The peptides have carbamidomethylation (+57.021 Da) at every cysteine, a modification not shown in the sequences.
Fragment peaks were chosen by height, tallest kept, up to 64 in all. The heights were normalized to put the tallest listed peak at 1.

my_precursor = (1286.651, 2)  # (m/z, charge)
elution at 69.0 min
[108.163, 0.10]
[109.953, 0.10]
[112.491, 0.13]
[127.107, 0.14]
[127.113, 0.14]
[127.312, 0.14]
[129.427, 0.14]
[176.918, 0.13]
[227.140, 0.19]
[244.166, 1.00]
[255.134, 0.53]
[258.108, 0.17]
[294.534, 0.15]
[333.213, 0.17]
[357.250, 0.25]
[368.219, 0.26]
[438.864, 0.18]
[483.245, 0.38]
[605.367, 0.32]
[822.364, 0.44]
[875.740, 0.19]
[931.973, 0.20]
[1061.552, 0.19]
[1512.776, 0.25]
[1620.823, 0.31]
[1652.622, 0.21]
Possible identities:
  [Delta:H(2)C(2)]-LDLDNNQLDACTINDILFTIPK (toss-up, 40%)
Precursor neutral mass: 2571.287 Da
Ion assignments: y2 = 244.166; b2 = 255.134; b7-NH3 = 822.364; b4 = 483.245; y5 = 605.367; y14 = 1620.823; b3 = 368.219; y3 = 357.250; a2 = 227.140

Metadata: The sample is from Prevotella intermedia ATCC 25611 = DSM 20706. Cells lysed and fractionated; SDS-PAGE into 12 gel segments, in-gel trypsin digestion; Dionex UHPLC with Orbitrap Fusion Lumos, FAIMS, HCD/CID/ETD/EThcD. Conditions of this sample: strain: ATCC 25611. Digestion of the proteins employed trypsin. Instrument used: Orbitrap Fusion Lumos.